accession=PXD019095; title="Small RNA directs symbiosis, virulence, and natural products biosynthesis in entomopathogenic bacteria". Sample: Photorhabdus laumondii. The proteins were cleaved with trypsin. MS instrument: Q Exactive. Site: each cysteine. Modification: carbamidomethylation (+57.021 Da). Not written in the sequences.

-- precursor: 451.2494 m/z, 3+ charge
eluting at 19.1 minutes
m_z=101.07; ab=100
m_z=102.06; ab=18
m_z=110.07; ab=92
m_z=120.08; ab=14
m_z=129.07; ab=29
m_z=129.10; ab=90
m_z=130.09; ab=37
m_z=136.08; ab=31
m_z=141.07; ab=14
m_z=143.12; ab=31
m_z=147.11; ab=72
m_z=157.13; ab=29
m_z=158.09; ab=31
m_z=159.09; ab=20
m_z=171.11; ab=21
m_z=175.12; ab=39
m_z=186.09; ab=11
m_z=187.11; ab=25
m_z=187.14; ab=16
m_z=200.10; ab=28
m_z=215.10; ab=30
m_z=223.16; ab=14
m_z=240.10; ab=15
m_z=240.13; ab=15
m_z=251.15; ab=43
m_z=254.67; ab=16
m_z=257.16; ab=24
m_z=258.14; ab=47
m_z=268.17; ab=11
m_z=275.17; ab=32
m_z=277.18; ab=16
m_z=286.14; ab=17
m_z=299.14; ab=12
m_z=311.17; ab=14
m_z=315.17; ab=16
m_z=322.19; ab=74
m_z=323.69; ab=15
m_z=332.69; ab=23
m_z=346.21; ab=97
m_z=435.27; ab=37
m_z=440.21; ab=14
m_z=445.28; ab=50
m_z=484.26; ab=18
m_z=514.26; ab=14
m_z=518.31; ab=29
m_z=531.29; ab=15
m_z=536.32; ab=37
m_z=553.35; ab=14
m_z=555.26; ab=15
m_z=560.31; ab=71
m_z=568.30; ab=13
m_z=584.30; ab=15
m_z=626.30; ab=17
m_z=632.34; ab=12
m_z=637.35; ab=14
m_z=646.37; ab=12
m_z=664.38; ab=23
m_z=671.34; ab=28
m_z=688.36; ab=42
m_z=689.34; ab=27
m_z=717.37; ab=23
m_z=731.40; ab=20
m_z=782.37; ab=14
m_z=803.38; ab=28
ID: ALHLTQQDVAQK, very strong
PTMs: none
Formula: C58H98N18O19
Calculated monoisotopic mass: 1350.7256 Da
Cleavages seen: 9 of 11
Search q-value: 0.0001
Source protein: Helix-turn-helix domain-containing protein (GPY51_18565, A0A6L9JNC6)
Location: 47-58
Order not shown by the fragments: A1-H3
Ions assigned: 101.07 [Imm-Q]; 110.07 [Imm-H]; 129.10 [y1-H2O]; 130.09 [y1-NH3]; 143.12 [int(VA-CO)]; 147.11 [y1]; 157.13 [a2]; 171.11 [int(VA)]; 187.11 [int(DV-CO)]; 200.10 [int(AQ)]; 215.10 [int(DV)]; 223.16 [int(LH-CO)]; 251.15 [int(LH)]; 257.16 [y2-H2O]; 258.14 [y2-NH3]; 275.17 [y2]; 286.14 [int(DVA)]; 322.19 [b3]; 323.69 [b6-H2O²⁺]; 332.69 [b6²⁺]; 346.21 [y3]; 435.27 [b4]; 445.28 [y4]; 518.31 [b5-H2O]; 536.32 [b5]; 560.31 [y5]; 632.34 [y11-NH3²⁺]; 646.37 [b6-H2O]; 664.38 [b6]; 671.34 [y6-NH3]; 688.36 [y6]